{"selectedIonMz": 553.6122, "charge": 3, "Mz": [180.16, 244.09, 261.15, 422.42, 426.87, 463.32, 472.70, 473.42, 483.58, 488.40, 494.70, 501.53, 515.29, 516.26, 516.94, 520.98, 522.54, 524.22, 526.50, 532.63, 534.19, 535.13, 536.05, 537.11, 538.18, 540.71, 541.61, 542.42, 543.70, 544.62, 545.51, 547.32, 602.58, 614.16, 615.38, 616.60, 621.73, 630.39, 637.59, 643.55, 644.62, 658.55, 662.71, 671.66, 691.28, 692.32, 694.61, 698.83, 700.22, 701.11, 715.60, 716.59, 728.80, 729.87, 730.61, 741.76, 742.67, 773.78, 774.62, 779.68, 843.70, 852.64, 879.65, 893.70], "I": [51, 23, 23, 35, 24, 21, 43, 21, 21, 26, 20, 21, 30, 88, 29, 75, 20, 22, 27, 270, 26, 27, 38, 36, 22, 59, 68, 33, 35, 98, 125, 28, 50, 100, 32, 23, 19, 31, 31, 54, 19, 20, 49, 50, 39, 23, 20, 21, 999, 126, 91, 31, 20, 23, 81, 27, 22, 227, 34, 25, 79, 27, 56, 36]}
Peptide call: LM(+15.99)GDFNLHGITAPEK (secure, 99%)
Elemental formula: C73H115N19O23S | Mass error: +0.8 ppm | Cleavages seen: 6 of 14 | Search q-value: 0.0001 | Measured neutral mass: 1657.815 Da | Stretches of unproven order: G3-D4, F5-L7, G9-I10, T11-K15
Ions assigned:
m/z 700.22: y_13²⁺
m/z 773.78: y_14²⁺
m/z 545.51: y_5
m/z 614.16: y_11²⁺
m/z 715.60: y_7
m/z 516.26: y_14³⁺
m/z 716.59: y_7 13C
m/z 426.87: y_8²⁺
m/z 261.15: b_2

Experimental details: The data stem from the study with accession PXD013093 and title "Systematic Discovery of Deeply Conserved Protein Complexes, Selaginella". Organism(s): Selaginella moellendorffii. The proteins underwent trypsin digestion. These spectra were measured on Orbitrap Fusion Lumos. Fragment tolerance: 0.5 m/z.